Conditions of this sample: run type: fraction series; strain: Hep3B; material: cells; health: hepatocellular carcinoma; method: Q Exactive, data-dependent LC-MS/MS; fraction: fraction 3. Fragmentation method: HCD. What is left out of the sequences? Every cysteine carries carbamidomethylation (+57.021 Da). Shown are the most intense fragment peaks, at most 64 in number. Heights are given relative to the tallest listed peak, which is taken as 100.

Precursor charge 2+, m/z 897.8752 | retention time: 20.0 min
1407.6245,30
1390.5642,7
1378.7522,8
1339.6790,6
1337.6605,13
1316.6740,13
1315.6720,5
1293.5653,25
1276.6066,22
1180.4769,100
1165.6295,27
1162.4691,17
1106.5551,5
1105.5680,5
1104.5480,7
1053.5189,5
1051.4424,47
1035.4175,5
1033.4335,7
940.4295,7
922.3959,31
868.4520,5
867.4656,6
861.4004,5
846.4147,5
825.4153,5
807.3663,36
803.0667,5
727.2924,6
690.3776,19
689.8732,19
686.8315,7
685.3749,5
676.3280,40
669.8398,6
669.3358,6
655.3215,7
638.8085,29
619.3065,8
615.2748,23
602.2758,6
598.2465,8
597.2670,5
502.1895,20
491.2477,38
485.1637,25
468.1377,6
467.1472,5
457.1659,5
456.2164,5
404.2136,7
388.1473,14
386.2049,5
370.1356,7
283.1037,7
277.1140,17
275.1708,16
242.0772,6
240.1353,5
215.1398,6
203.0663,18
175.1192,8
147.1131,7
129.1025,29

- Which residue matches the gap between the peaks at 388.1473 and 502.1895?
  The gap comes to 114.0422. The residue that fits is asparagine (N), residue mass 114.0429.

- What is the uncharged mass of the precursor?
  Mass (neutral) 1793.736 Da, computed as (m/z − 1.00728) × 2.

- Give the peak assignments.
  147.1131 is y1+ +K; 275.1708 is y2+ +Q; 404.2136 is y3+ +E; 491.2477 is y4+ +S; 619.3065 is y5+ +Q; 676.3280 is y6+ +G; 807.3663 is y7+ +M; 922.3959 is y8+ +D; 1051.4424 is y9+ +E; 1180.4769 is y10+ +E; 1293.5653 is y11+ +L; 203.0663 is b2+ +N(+0.98)S; 388.1473 is b4+ +GQ; 502.1895 is b5+ +N; 615.2748 is b6+ +L; 129.1025 is y1-H2O+; 386.2049 is y3-H2O+; 602.2758 is y5-NH3+; 1033.4335 is y9-H2O+; 1162.4691 is y10-H2O+; 242.0772 is b3-H2O+; 370.1356 is b4-H2O+; 485.1637 is b5-NH3+; 597.2670 is b6-H2O+; 598.2465 is b6-NH3+; 727.2924 is b7-NH3+

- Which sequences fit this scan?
  N(+0.98)SGQNLEEDMGQSEQK (high)